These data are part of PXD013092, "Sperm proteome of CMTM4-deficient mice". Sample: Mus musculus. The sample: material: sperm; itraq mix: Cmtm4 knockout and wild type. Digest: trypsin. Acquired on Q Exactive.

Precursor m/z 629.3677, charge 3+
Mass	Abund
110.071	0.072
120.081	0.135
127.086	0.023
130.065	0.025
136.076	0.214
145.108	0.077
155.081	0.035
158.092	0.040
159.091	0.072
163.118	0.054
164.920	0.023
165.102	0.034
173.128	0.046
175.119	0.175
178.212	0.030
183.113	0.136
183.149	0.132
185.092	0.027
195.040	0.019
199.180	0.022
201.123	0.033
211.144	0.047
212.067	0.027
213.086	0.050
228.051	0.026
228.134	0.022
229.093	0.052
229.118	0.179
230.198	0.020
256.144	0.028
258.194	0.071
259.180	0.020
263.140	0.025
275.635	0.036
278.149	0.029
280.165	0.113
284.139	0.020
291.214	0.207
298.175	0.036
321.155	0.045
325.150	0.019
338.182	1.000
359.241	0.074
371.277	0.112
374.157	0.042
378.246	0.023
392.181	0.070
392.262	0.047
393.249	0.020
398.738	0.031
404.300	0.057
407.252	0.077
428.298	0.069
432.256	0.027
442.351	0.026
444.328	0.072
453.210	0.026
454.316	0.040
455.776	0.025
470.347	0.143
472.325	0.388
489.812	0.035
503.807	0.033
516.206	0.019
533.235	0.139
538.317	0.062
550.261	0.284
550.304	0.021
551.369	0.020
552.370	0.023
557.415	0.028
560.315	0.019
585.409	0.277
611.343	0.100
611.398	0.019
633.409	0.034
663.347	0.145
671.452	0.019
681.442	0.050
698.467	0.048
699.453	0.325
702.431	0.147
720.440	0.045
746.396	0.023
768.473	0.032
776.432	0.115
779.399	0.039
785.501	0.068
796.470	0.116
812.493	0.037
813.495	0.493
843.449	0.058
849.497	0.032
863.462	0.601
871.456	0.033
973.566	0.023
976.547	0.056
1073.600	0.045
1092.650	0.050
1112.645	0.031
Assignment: (+144.10)-LTLLNNPLSIIPDYR, probability 99%
PTMs: an iTRAQ 4-plex tag on the N-terminus; Mass error: +0.9 ppm; Intensity explained: 67%; From protein: Nischarin (Nisch, Q80TM9); Protein's organism: Mus musculus; Order not fixed by the main ion series: none
Interpreted peaks: 338.182: y2 | 863.462: y7 | 813.495: b6 | 472.325: b3 | 699.453: b5 | 550.261: y4 | 585.409: b4 | 136.076: imm. Y | 175.119: y1 | 663.347: y5 | 533.235: y4-NH3 | 183.113: internal LS-H2O | 183.149: internal PL-CO | 796.470: b6-NH3 | 776.432: y6 | 280.165: internal PLS-H2O | 145.108: whole tag | 359.241: b2 | 444.328: a3 | 258.194: b1 | 785.501: a6 | 976.547: y8 | 229.093: internal NN | 1092.650: b9-H2O | 213.086: internal PD | 681.442: b5-H2O | 211.144: internal PL | 173.128: internal LS-CO | 321.155: y2-NH3 | 1073.600: y9 | 158.092: y1-NH3 | 454.316: b3-H2O | 275.635: y4 2+ | 298.175: internal PLS | 201.123: internal LS | 557.415: a4 | 185.092: internal PD-CO | 453.210: y3 | 228.134: internal LN | 230.198: a1